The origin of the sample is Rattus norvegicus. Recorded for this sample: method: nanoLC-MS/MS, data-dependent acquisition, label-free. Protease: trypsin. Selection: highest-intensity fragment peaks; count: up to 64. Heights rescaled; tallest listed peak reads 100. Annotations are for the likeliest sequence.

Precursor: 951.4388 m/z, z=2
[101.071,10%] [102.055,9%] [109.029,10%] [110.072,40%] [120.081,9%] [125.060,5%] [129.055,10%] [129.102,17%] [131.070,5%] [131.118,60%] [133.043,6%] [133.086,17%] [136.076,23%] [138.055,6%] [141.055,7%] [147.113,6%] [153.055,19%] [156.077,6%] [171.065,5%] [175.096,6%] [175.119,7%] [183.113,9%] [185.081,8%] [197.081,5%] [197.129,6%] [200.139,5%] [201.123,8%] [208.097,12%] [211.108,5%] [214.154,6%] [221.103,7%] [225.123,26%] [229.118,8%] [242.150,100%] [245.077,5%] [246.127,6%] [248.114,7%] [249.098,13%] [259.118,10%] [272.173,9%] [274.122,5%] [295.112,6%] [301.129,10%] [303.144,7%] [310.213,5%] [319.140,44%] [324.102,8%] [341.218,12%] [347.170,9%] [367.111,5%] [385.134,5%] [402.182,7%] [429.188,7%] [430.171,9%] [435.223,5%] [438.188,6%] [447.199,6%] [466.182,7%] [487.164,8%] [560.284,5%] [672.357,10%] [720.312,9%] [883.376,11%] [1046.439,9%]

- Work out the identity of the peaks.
    319.140 y2+
  447.199 y3+
  560.284 y4+
  720.312 y5+
  883.376 y6+
  1046.439 y7+
  242.150 b2+
  341.218 b3+
  301.129 y2-H2O+
  429.188 y3-H2O+
  430.171 y3-NH3+
  225.123 b2-NH3+
  214.154 a2+
  402.182 C(cam)LQ internal
  435.223 TGIY internal
  487.164 YYC(cam) internal
  101.071 Q immonium
  102.055 E immonium
  110.072 H immonium
  133.043 C(cam) immonium
  136.076 Y immonium

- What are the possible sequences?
  LQVEDTGIYYC(cam)LQHY [confident, 99%]

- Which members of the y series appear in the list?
  y2, y3, y4, y5, y6 and y7.